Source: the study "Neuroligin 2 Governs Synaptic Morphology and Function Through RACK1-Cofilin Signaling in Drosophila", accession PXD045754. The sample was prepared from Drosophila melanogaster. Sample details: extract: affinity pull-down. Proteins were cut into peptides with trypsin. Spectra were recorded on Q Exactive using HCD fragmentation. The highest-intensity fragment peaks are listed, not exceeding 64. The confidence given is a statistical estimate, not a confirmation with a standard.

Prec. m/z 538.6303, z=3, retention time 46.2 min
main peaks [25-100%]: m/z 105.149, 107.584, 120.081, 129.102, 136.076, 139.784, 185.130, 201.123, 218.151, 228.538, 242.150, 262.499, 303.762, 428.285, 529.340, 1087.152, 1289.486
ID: IAGLASGLDTGETPIAK
How sure: probable, 90%
Modifications: none
Calculated monoisotopic mass: 1612.8672 Da
Bonds covered: 5 of 16
Observed mass: 1612.869 Da
Ions assigned:
y1-H2O	129.102
b2	185.130
y2-NH3	201.123
y2	218.151
b3	242.150
y4	428.285
y5	529.340